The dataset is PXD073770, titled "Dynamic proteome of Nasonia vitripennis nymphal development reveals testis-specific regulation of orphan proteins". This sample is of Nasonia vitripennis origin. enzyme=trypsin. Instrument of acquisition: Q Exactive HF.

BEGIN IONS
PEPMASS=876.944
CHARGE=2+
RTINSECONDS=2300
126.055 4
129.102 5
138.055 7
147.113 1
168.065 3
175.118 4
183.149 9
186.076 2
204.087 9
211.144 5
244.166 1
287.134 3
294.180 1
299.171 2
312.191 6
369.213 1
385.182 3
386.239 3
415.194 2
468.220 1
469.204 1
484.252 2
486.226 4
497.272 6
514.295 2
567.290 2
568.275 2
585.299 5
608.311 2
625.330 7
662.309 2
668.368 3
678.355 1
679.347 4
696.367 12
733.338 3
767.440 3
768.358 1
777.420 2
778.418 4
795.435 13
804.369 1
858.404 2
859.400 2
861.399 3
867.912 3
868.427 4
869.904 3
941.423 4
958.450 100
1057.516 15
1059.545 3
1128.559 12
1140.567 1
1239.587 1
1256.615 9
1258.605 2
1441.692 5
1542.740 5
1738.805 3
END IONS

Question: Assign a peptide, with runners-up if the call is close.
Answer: {"PITGQQAVPGAANMQNR": 0.99}

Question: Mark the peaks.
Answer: y(1) = 175.118 | a(2) = 183.149 | b(2) = 211.144 | int. TGQ = 287.134 | b(3)-H2O = 294.180 | int. QAV = 299.171 | b(3) = 312.191 | b(4) = 369.213 | int. GQQA = 385.182 | int. TGQQ = 415.194 | b(5) = 497.272 | b(6) = 625.330 | y(5) = 662.309 | a(7) = 668.368 | b(7)-H2O = 678.355 | b(7) = 696.367 | y(6) = 733.338 | a(8) = 767.440 | b(8)-H2O = 777.420 | b(8) = 795.435 | y(7) = 804.369 | y(8) = 861.399 | prec-NH3 2+ = 868.427 | y(9)-NH3 = 941.423 | y(9) = 958.450 | y(10) = 1057.516 | y(11) = 1128.559 | y(12)-NH3 = 1239.587 | y(12) = 1256.615 | y(14) = 1441.692 | y(15) = 1542.740

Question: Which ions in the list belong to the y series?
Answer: y1, y5, y6, y7, y8, y9, y10, y11, y12, y14 and y15.

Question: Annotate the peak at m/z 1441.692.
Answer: The ion at m/z 1441.692 is y(14), corresponding to the last 14 residues (GQQAVPGAANMQNR), charge 1+.

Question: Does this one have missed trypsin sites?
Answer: No site was missed.